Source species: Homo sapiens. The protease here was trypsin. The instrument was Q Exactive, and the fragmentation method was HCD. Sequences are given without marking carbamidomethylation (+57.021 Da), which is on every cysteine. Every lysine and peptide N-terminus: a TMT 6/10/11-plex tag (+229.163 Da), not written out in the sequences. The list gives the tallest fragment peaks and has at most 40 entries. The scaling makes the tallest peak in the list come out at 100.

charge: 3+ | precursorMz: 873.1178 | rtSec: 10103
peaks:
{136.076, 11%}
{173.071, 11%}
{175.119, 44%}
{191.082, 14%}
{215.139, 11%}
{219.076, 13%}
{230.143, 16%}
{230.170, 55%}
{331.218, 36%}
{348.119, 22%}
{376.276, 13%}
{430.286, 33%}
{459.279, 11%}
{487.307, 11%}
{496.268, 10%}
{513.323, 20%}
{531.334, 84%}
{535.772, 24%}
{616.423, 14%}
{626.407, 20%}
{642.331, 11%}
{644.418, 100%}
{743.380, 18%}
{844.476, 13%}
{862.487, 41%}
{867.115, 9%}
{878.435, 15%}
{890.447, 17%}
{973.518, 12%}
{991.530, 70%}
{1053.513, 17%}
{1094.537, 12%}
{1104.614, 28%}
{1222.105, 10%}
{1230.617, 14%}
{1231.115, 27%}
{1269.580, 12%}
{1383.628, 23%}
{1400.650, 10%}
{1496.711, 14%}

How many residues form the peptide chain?
It has 19 residues.

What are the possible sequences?
TVTIW(+31.99)EIINSEYFTAEQRR - 90%

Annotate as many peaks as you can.
136.076 Y immonium, 175.119 y1, 215.139 internal TI, 230.143 y3++, 230.170 cleaved tag, 331.218 b1, 348.119 internal W(+31.99)E, 430.286 b2, 459.279 y3, 513.323 b3-H2O, 531.334 b3, 535.772 y8++, 616.423 a4, 626.407 b4-H2O, 642.331 y5-NH3, 644.418 b4, 743.380 y6-NH3, 844.476 b5-H2O, 862.487 b5, 867.115 prec-H2O+++, 878.435 y14++, 890.447 y7-NH3, 973.518 b6-H2O, 991.530 b6, 1053.513 y8-NH3, 1094.537 y17++, 1104.614 b7, 1269.580 y10-NH3, 1383.628 y11-NH3, 1400.650 y11, 1496.711 y12-NH3

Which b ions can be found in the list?
b1, b2, b3, b4, b5, b6 and b7.

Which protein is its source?
Plectin (PLEC, Q15149), residues 3058 to 3076.

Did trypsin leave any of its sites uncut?
Uncut after R18; total 1.

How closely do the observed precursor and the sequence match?
From the calculated m/z, 873.1202, an error of -2.7 ppm follows.